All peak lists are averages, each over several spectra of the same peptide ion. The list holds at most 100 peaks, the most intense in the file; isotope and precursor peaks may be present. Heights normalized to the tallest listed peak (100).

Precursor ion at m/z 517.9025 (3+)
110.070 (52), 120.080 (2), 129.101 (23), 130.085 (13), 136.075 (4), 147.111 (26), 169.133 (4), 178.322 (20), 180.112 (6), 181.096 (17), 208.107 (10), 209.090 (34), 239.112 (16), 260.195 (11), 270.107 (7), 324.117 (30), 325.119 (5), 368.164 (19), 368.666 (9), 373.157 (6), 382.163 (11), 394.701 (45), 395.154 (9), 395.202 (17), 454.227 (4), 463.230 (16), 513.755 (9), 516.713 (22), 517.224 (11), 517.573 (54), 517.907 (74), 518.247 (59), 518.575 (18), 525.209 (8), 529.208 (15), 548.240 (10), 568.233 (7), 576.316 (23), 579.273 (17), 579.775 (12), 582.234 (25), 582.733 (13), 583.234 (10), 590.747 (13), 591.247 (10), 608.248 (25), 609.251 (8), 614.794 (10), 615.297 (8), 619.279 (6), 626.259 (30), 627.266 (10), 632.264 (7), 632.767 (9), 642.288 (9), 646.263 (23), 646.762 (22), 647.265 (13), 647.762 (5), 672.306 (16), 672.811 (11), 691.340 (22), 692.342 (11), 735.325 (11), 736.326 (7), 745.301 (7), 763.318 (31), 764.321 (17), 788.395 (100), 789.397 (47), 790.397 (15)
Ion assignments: 110.070 (H immonium), 129.101 (y1-H2O), 130.085 (y1-NH3), 147.111 (y1), 181.096 (a2), 209.090 (b2), 239.112 (TH internal), 260.195 (y2), 270.107 (PDG internal), 324.117 (b3), 325.119 (b3 iso1), 394.701 (y7^2), 395.154 (b4), 395.202 (y7^2 iso1), 454.227 (y8-H2O^2), 463.230 (y8^2), 513.755 (y9^2), 517.907 (parent^3), 518.247 (parent^3 iso1), 518.575 (parent^3 iso2), 529.208 (PDGMQ internal), 576.316 (y5), 579.273 (y10^2), 579.775 (y10^2 iso1), 614.794 (y11^2), 615.297 (y11^2 iso1), 642.288 (PDGMQI internal), 672.306 (y12^2), 672.811 (y12^2 iso1), 691.340 (y6), 692.342 (y6 iso1), 788.395 (y7), 789.397 (y7 iso1), 790.397 (y7 iso2)
Peptide: Q(pyro)PDAMTHPDGMQIK
Chance of being right: 99%
Mods: cyclisation to pyroglutamate on Q1
Theoretical neutral mass: 1550.6857 Da
Bonds covered: 10 of 13
Species: Escherichia coli

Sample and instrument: Biological source: Escherichia coli. Fragmented by HCD.